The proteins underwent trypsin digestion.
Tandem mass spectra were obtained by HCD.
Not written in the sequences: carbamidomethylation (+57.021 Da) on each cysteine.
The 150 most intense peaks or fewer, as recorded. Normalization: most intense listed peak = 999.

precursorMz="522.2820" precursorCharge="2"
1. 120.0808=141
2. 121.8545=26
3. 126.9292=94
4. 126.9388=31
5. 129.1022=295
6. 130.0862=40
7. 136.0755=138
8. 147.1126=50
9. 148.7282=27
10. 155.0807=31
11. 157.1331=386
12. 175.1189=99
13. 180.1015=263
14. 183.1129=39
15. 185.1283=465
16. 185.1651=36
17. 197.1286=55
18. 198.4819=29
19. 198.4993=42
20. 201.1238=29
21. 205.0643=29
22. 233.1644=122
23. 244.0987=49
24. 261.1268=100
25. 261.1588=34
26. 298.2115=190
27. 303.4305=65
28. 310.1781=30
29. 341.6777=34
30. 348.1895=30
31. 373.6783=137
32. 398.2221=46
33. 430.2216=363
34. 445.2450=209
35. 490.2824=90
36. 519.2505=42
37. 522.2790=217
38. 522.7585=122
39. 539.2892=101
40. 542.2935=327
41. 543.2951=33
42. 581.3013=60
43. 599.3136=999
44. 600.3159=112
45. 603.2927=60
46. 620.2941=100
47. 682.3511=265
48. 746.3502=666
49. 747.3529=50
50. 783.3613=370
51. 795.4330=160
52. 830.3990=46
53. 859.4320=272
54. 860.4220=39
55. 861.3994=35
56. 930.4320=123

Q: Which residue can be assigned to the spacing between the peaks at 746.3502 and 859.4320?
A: Delta = 113.0818; match: leucine or isoleucine (L/I) (residue mass 113.0841).

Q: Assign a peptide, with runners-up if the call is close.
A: ALIM[Oxidation]GPPGSGK (prob. 0.99)

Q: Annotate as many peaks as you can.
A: 746.35 -> y8, 185.13 -> b2, 157.13 -> a2, 430.22 -> y9 2+, 542.29 -> y6, 129.10 -> y1-H2O, 859.43 -> y9, 682.35 -> y8-CH4SO, 522.28 -> precursor 2+, 445.25 -> b4, 298.21 -> b3, 795.43 -> y9-CH4SO, 373.68 -> y8 2+, 261.13 -> int. IM[Oxidation], 490.28 -> precursor-CH4SO 2+, 747.35 -> y8 13C, 147.11 -> y1, 398.22 -> y9-CH4SO 2+, 130.09 -> y1-NH3, 341.68 -> y8-CH4SO 2+, 543.30 -> y6 13C, 155.08 -> int. GP, 348.19 -> y4, 205.06 -> int. M[Oxidation]G

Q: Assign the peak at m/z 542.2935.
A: The peak at m/z 542.2935 comes from y6, that is, the last 6 residues (PPGSGK), charge 1+.